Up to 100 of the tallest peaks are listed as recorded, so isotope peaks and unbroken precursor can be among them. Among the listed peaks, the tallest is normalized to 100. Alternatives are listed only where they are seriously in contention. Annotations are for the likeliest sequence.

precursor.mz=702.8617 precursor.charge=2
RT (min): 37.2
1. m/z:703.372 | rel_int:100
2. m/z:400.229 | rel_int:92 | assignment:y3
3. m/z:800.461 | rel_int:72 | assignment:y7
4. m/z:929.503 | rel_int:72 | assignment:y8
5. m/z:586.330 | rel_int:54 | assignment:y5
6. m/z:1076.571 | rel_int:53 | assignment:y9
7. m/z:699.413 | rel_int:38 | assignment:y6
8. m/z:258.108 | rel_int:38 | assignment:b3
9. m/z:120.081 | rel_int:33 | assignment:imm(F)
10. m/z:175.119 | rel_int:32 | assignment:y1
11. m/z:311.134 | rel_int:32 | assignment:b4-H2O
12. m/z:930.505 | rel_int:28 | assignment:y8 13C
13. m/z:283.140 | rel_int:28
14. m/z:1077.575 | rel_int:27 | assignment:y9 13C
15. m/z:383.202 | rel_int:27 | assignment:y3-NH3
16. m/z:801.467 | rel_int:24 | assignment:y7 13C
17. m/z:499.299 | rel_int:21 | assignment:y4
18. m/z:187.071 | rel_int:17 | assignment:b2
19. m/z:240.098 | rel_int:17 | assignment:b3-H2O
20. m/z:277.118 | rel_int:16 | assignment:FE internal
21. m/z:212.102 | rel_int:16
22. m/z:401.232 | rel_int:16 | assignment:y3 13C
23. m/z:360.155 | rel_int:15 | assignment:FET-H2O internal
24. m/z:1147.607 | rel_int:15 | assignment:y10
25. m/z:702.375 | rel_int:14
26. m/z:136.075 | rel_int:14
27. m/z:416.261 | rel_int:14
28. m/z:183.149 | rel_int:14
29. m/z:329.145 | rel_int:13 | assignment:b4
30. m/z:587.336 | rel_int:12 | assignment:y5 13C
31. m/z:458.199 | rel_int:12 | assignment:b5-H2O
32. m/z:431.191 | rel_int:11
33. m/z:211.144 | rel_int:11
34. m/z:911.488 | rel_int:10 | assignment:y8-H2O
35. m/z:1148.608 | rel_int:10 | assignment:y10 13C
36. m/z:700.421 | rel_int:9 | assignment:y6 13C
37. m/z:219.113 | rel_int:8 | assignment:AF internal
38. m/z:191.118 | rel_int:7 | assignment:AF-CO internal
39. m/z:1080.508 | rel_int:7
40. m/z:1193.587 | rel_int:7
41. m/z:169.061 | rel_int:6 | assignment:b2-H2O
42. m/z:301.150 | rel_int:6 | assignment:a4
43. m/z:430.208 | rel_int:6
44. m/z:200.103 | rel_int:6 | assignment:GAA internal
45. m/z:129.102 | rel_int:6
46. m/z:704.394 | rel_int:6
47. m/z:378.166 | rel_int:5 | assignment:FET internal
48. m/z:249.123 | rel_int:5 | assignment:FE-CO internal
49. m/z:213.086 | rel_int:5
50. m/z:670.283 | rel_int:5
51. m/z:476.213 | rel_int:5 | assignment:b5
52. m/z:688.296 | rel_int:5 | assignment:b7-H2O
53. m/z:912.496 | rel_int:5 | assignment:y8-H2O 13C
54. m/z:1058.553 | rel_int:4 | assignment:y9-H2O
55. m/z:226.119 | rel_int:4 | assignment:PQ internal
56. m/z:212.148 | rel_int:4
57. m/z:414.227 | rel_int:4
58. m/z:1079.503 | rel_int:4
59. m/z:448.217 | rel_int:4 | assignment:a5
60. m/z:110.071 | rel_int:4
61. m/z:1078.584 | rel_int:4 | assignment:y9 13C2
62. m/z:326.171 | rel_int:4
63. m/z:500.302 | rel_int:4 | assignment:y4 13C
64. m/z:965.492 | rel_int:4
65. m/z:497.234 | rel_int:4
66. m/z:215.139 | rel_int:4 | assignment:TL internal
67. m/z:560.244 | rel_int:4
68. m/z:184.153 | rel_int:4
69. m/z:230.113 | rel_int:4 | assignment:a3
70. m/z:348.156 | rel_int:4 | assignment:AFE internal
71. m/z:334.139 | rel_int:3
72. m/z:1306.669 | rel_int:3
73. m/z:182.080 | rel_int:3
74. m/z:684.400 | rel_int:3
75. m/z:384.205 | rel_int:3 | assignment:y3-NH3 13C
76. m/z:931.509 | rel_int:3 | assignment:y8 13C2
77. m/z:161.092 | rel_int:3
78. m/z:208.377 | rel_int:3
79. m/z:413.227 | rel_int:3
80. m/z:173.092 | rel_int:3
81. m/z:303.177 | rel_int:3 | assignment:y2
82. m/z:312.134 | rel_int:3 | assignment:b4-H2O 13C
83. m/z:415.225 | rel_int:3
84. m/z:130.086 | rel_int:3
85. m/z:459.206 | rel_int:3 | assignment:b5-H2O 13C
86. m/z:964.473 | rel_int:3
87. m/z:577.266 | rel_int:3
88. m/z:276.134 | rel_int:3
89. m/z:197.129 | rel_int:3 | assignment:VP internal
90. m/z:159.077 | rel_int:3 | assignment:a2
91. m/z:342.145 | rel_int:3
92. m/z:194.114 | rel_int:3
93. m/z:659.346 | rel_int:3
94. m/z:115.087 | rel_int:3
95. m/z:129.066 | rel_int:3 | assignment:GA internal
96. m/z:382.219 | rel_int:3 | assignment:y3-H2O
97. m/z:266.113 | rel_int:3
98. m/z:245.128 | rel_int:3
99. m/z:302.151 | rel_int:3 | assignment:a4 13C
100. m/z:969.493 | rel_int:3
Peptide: EGAAFETLSVPQR
Assignment confidence: near certain
Modifications: none
Molecular formula: C61H97N17O21
Share of listed intensity explained: 72%
Cleavages seen: 11 of 12
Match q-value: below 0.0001

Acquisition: The proteins had been digested by trypsin. Setup: Q Exactive, HCD.